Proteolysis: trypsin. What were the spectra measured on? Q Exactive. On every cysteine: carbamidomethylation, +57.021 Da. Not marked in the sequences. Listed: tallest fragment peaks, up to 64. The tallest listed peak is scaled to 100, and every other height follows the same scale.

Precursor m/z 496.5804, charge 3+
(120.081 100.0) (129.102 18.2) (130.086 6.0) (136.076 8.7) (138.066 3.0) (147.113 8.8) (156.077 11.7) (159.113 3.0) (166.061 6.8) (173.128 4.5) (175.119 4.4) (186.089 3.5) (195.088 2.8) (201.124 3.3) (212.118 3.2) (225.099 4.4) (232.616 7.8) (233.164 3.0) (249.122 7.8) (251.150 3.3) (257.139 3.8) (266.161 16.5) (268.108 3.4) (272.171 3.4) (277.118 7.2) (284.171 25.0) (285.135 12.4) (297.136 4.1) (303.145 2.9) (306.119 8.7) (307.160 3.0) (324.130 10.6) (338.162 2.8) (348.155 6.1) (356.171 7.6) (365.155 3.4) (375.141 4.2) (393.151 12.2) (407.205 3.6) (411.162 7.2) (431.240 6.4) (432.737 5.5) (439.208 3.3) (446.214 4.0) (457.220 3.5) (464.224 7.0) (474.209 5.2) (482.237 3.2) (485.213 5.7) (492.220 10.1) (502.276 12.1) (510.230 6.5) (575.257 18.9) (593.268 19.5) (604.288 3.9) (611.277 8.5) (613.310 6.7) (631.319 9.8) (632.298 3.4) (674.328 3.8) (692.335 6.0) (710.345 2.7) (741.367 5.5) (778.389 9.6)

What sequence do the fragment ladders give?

From precursor m/z 496.5804 and charge 3+, the neutral mass comes to 1486.719 Da.

Stepping through the y ions from the C-terminus, beginning from water plus a proton (19.018):
y1 147.113: +128.095 = K
y2 284.171: +137.058 = H
y3 431.240: +147.069 = F
y4 502.276: +71.036 = A
y5 631.319: +129.043 = E
y6 778.389: +147.070 = F
Interval from the last y ion to the full peptide (MH+): 709.34 = a gap that this step does not resolve

b series, reading in from the N-terminus, initial value a proton (1.007):
b? 324.130: +323.123 = a mass that would fit H + W
b? 411.162: +87.032 = S
b? 510.230: +99.068 = V
b? 611.277: +101.047 = T
b? 710.345: +99.068 = V

Sequence with mass gaps: (323.123 Da)SVTVFEAFHK.

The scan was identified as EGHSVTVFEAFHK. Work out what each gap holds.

323.123: EGH, 323.123 by calculation
Total: 1486.720 Da calculated, 1486.719 Da from the precursor.

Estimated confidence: 99%
Interpreted peaks: y1 (147.113), y2 (284.171), y3 (431.240), y4 (502.276), y5 (631.319), y6 (778.389), b3 (324.130), b4 (411.162), b5 (510.230), b6 (611.277), b7 (710.345), y1-H2O (129.102), y1-NH3 (130.086), y2-H2O (266.161), y5-H2O (613.310), y5-H2O++ (307.160), b3-H2O (306.119), b4-H2O (393.151), b5-H2O (492.220), b6-H2O (593.268), b6-H2O++ (297.136), b7-H2O (692.335), a5 (482.237), int. VT-CO (173.128), int. GH (195.088), int. VT (201.124), int. HS (225.099), int. FE-CO (249.122), int. FH-CO (257.139), int. FE (277.118), int. FH (285.135), int. FEA (348.155), int. AFH (356.171), int. EAFH (485.213), imm(F) (120.081)